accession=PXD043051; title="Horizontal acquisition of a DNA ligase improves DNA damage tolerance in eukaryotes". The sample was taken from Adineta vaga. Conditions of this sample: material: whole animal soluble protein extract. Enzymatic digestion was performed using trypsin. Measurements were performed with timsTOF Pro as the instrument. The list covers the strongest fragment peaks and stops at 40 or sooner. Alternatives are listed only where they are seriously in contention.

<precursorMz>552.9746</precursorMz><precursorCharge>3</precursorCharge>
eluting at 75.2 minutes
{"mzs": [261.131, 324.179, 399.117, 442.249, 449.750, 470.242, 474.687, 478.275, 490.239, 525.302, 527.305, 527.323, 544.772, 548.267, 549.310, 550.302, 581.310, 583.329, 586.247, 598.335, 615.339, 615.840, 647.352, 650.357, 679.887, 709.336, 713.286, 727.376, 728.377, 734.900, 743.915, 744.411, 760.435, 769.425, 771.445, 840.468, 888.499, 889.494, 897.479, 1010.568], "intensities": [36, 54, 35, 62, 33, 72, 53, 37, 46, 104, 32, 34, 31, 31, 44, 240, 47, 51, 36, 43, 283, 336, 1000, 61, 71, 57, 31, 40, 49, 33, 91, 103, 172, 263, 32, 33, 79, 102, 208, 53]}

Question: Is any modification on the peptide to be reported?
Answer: Modifications to report: none.

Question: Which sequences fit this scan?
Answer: GIEKPPFQLPDFIR
ID confidence: 0.99

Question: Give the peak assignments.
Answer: 324.179: y5^2+; 470.242: int. PPFQ; 525.302: b5; 550.302: y4; 583.329: int. PPFQL; 615.339: y10^2+; 615.840: y10^2+ isotope; 647.352: y5; 734.900: y12-H2O^2+; 743.915: y12^2+; 744.411: y12^2+ isotope; 760.435: y6; 769.425: b7; 888.499: y7; 897.479: b8; 1010.568: b9